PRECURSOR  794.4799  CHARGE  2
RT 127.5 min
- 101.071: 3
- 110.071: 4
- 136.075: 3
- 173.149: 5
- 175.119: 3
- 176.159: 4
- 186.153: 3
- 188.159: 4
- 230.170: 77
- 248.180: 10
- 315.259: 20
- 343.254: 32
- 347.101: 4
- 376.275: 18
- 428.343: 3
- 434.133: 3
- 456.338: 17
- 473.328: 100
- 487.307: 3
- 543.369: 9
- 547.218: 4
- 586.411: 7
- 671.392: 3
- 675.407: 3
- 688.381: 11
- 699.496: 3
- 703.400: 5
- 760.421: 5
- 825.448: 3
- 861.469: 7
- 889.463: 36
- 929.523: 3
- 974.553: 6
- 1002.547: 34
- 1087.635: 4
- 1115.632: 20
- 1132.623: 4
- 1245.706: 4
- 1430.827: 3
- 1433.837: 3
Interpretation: (tmt)-ILSC(cam)GELIPK(tmt)
Estimated confidence: almost certain, 99%
Modifications: a TMT 6/10/11-plex tag on the N-terminus, carbamidomethylation on C4 and a TMT 6/10/11-plex tag on K10
Chemical formula: C66[13C]8H128N14[15N]2O19S
Error: -1.2 ppm
Matched intensity: 86%
Bonds covered: 9 of 9
Protein match: Peptidyl-prolyl cis-trans isomerase G (Ppig, A2AR02)
Location: 171-180
Species: Mus musculus
Neutral mass: 1586.945 Da
Explained peaks:
ion	m/z
tag ion	230.170
a1+	315.259
b1+	343.254
internal C(cam)GE	347.101
y1+	376.275
a2+	428.343
internal SC(cam)GE	434.133
b2+	456.338
y2+	473.328
b3+	543.369
y3+	586.411
a4+	675.407
y4+	699.496
b4+	703.400
b5+	760.421
a6+	861.469
b6+	889.463
a7+	974.553
b7+	1002.547
a8+	1087.635
b8+	1115.632
y8+	1132.623
y9+	1245.706

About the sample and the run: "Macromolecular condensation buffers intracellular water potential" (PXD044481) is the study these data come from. Sample source (organism): Mus musculus. Recorded for this sample: material: primary lung fibroblasts; tmt channels: control, hypoosmotic, hyperosmotic, low temperature, high temperature (duplicates) mixed in one run. Enzymatic digestion was performed using trypsin. The fragmentation method was HCD, and the measurements were made on Q Exactive.